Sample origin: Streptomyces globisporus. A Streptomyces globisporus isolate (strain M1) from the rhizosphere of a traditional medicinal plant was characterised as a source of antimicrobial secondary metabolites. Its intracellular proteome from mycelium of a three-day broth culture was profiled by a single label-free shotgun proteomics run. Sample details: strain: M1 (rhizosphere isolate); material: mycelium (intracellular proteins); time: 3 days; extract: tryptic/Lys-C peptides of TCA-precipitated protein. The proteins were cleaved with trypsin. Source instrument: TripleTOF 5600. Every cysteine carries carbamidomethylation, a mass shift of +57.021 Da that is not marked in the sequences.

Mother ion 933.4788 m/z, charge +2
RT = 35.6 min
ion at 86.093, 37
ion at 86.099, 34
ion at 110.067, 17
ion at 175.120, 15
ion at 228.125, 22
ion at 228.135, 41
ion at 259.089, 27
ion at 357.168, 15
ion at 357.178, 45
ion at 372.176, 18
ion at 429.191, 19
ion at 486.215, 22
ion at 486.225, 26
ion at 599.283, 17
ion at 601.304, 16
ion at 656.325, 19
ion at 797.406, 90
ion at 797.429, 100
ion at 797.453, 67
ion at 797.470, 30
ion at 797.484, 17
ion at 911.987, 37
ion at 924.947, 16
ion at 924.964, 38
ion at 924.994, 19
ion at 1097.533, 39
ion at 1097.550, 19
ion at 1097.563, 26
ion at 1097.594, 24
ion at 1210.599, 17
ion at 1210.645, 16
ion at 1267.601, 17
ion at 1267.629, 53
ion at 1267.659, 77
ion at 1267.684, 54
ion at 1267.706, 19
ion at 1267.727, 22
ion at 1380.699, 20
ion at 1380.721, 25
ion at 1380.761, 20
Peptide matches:
1. [Carbamyl]-AIEEIGLYHPVQNPSR [0.80]
Ions assigned:
imm(L/I)	86.099
y1	175.120
b2	228.135
b3	357.178
internal-IEE	372.176
b4	486.215
y5	601.304
b6	656.325
y7	797.429
precursor-NH3^2	924.964
y9	1097.550
y10	1210.645
y11	1267.659
y12	1380.721